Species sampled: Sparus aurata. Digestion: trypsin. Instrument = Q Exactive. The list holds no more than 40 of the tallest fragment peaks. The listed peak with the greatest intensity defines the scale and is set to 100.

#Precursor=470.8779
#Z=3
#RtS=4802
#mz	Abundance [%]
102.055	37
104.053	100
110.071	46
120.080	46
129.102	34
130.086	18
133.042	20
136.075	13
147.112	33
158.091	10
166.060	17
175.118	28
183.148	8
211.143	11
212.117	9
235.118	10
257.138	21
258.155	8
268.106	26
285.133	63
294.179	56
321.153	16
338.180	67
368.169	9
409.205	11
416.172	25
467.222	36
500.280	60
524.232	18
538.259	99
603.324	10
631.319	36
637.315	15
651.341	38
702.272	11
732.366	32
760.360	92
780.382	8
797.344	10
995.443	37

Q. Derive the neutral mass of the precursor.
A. 1409.612 Da, i.e. (m/z − 1.00728) × 3.

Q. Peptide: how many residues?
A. The peptide is 11 residues long.

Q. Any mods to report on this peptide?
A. Yes, specifically carbamidomethylation on C6.

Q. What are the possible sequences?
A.
#1 MFHPTC(cam)LDDFK (99%)

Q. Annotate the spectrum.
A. y1 = 147.112, y2 = 294.179, y3 = 409.205, y4 = 524.232, y5 = 637.315, y6 = 797.344, y8 = 995.443, b3 = 416.172, y1-H2O = 129.102, y1-NH3 = 130.086, PTC(cam)LDD internal = 702.272, immonium M = 104.053, immonium H = 110.071, immonium F = 120.080, immonium C(cam) = 133.042
Likely interfering peptide: TRLEMEIAEYR (3+), giving y1 = 175.118, b2 = 258.155, y2 = 338.180, y3 = 467.222, b4 = 500.280, y4 = 538.259, b5 = 631.319, y5 = 651.341, b6 = 760.360, y6 = 780.382